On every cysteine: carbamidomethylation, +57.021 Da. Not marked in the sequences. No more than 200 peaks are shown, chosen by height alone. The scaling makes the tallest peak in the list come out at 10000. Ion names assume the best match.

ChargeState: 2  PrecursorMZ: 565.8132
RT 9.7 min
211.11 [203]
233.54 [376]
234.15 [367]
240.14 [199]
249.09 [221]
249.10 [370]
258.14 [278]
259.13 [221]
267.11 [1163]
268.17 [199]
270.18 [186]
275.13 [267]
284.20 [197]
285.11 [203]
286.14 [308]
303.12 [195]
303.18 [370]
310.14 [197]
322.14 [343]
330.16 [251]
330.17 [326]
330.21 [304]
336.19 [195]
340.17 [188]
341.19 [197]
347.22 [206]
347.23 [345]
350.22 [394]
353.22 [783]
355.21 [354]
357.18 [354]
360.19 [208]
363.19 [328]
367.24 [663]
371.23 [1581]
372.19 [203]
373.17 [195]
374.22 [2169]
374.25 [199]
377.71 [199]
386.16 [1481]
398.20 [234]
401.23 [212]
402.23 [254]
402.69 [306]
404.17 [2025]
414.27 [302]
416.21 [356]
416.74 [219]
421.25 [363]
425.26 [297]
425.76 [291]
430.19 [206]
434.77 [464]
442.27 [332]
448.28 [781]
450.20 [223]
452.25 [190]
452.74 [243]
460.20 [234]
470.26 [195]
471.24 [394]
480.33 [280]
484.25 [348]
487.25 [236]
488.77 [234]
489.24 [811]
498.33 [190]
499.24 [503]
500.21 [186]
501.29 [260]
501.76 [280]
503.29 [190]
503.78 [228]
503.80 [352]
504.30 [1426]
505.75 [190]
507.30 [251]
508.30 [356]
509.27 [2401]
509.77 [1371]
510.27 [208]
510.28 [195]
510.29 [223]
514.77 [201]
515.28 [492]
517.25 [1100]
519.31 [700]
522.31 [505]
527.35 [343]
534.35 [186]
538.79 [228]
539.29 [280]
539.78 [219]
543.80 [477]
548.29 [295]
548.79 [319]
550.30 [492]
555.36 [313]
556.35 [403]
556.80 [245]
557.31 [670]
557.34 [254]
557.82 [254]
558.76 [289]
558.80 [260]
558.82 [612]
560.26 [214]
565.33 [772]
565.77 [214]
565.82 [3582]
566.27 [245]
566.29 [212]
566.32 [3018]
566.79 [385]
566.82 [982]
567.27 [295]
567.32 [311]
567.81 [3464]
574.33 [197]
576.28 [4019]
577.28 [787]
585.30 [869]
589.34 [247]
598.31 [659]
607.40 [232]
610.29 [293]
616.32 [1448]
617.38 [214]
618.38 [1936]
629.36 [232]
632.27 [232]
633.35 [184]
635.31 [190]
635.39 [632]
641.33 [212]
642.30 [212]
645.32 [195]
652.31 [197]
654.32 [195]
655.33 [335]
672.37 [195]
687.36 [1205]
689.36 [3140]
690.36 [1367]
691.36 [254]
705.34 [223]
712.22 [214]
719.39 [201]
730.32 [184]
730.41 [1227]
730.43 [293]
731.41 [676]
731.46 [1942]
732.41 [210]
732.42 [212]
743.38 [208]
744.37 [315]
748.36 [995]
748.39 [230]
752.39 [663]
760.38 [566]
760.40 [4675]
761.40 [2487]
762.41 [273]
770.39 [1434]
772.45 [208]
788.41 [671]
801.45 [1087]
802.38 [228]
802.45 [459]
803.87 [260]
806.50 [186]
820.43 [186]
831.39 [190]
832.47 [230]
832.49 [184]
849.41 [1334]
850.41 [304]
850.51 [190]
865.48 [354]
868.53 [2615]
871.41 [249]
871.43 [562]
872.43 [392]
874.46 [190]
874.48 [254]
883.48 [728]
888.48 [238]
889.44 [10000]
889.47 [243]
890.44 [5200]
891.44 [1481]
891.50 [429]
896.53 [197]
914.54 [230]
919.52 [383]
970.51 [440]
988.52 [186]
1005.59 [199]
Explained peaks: 303.18 is y2, 374.22 is y3, 489.24 is y4, 576.28 is y5, 689.36 is y6, 760.40 is y7, 889.44 is y8, 509.27 is y9^2+, 371.23 is b3, 442.27 is b4, 555.36 is b5, 357.18 is y3-NH3, 372.19 is y7-NH3^2+, 871.43 is y8-H2O, 872.43 is y8-NH3, 353.22 is b3-H2O, 414.27 is a4, 556.80 is parent-H2O^2+, 557.31 is parent-NH3^2+, 565.82 is parent^2+, 509.77 is y9^2+ M+1, 510.28 is y9^2+ M+2, 566.32 is parent^2+ M+1, 577.28 is y5 M+1, 690.36 is y6 M+1, 761.40 is y7 M+1, 890.44 is y8 M+1, 891.44 is y8 M+2
Top hit: LKEAISDAQR, 99%
Mass error: +2.4 ppm
Share of listed intensity explained: 42%
Backbone bonds with an ion: 8 of 9
Order not fixed by the main ion series: Q9-R10

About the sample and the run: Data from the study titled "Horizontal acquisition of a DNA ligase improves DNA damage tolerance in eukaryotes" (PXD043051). The origin of the sample is Adineta vaga. Experimental condition: material: whole animal soluble protein extract. Enzymatic digestion was performed using trypsin. Mass spectrometer used: timsTOF Pro.